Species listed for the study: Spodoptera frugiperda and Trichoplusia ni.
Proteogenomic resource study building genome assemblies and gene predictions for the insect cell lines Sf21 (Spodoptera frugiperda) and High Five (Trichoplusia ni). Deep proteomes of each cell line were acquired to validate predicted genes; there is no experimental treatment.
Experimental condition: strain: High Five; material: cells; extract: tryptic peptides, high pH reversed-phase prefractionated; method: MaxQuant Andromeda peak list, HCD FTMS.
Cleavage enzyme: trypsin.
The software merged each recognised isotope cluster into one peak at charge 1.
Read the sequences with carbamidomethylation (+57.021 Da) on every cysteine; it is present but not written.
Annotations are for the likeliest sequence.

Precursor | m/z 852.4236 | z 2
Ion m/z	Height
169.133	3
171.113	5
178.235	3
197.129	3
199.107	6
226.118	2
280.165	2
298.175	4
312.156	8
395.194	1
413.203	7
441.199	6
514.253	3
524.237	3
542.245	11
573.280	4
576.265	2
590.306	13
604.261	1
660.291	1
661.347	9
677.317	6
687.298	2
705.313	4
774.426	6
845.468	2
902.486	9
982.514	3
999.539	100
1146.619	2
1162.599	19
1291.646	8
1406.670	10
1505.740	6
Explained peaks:
* 590.306 = y5
* 661.347 = y6 +A
* 774.426 = y7 +L
* 845.468 = y8 +A
* 902.486 = y9 +G
* 999.539 = y10 +P
* 1162.599 = y11 +Y
* 1291.646 = y12 +E
* 1406.670 = y13 +D
* 1505.740 = y14 +V
* 199.107 = b2 +TP
* 298.175 = b3 +V
* 413.203 = b4 +D
* 542.245 = b5 +E
* 705.313 = b6 +Y
* 573.280 = y5-17
* 982.514 = y10-17
* 280.165 = b3-18
* 395.194 = b4-18
* 524.237 = b5-18
* 687.298 = b6-18
* 171.113 = a2
* 514.253 = a5
* 677.317 = a6
* 169.133 = int. PV-28
* 197.129 = int. PV
* 226.118 = int. PGA
* 312.156 = int. PVD
* 441.199 = int. PVDE
* 604.261 = int. PVDEY
Candidate peptides:
1) TPVDEYPGALAPFNGR 99%
Mods: none | Elemental formula: C77H114N20O24 | Theoretical neutral mass: 1702.8315 Da | Precursor mass error: +0.7 ppm | Intensity explained: 97% | Bonds covered: 10 of 15 | Order not shown by the fragments: T1-P2, P12-R16